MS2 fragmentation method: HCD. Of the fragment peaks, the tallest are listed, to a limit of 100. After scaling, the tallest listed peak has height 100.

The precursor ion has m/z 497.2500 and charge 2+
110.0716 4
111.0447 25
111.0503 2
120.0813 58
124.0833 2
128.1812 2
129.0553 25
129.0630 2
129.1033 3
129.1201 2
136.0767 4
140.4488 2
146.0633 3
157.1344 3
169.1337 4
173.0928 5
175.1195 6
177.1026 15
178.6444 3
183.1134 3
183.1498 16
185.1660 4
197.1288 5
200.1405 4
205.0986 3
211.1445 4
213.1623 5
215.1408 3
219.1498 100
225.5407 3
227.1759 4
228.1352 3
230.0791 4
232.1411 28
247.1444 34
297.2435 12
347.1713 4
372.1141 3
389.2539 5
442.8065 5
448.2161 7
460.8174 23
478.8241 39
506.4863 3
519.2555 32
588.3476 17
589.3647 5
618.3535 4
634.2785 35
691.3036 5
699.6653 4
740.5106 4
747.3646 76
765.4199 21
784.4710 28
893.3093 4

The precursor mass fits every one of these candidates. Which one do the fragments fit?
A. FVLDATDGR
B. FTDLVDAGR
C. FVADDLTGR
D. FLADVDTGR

FVLDATDGR, listed as A. Ion matches (b and y): 8 for A, 2 for B, 4 for C and 3 for D.

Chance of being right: 90%
Assigned peaks:
120.0813  immonium F
173.0928  internal AT
175.1195  y(1)
185.1660  internal VL-CO
213.1623  internal VL
219.1498  a(2)
232.1411  y(2)
247.1444  b(2)
347.1713  y(3)
448.2161  y(4)
519.2555  y(5)
634.2785  y(6)
747.3646  y(7)